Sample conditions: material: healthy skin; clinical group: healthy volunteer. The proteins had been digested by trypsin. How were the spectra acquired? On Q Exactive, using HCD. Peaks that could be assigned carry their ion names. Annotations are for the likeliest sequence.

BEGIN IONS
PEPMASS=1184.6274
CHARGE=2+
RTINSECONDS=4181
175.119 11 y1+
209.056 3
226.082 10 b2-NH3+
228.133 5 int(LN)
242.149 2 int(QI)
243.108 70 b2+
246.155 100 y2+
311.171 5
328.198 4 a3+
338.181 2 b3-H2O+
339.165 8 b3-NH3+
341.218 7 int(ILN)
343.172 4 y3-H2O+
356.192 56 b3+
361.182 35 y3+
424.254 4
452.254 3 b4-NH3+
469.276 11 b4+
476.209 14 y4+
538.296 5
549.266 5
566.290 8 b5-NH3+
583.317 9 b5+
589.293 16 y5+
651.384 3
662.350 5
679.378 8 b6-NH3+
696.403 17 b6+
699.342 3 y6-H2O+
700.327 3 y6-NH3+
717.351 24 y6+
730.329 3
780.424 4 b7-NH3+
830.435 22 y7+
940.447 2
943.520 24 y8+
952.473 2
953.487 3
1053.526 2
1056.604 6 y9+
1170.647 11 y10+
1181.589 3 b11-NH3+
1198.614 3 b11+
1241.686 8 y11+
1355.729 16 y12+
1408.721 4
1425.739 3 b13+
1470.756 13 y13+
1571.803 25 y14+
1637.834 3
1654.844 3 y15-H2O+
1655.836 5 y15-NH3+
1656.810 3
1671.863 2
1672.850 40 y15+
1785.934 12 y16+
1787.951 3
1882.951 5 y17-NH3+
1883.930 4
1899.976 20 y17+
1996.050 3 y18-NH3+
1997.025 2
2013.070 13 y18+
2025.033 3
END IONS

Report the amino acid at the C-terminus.
It is arginine (R).

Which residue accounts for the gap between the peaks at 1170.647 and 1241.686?
The interval measures 71.039 and matches alanine (A), residue mass 71.037.

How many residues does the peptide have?
21 residues.

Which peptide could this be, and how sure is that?
NQILNLTTDNANILLQIDN[Deamidated]AR
How sure: 99%
Next best: none